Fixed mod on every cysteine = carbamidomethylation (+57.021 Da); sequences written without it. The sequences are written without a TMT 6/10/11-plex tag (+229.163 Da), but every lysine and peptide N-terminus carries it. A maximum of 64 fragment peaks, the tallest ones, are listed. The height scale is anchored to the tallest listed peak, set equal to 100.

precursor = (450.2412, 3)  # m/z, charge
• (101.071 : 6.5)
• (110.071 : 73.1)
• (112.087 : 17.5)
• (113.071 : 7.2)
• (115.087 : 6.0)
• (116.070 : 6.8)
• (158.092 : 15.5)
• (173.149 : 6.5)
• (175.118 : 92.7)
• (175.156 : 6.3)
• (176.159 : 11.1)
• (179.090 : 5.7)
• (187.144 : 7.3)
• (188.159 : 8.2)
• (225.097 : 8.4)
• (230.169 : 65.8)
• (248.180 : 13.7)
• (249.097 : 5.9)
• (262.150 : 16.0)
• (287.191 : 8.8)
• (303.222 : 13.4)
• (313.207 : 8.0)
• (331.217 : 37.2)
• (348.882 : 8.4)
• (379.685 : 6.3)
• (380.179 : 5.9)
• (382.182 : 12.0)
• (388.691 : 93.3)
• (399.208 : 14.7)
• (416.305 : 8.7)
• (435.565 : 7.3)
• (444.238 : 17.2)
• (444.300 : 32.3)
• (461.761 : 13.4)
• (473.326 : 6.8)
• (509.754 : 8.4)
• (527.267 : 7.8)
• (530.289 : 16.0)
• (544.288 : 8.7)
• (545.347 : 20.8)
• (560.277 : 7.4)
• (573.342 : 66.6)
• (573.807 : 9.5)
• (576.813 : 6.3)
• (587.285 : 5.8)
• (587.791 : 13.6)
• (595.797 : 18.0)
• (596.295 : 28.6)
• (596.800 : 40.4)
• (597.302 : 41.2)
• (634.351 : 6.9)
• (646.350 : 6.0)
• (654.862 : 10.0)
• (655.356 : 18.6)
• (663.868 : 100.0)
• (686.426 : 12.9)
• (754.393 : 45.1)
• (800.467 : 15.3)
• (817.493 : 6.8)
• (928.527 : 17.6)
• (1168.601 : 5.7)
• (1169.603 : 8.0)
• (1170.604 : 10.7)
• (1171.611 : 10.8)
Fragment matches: nothing assigned
First choice: not identified

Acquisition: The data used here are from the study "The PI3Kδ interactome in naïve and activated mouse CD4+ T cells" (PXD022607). The sample originates from Mus musculus. Affinity purification of biotin-tagged PI3K p110δ from primary mouse CD4+ T cells, compared with control purifications from BirA-only mice, identifies the p110δ interactome. Purifications from unstimulated and TCR-stimulated cells were compared, and the interactome of naïve CD4+ T cells was compared with that of IL-2-expanded T cell blasts. Three independent experiments were TMT10plex-labelled and pooled. Recorded for this sample: material: CD4+ T cell blasts; extract: streptavidin affinity purification; mixed: p110δ-AviTag vs control pull-down, unstimulated vs TCR-stimulated. The protease used was trypsin. Setup: Q Exactive Plus, HCD.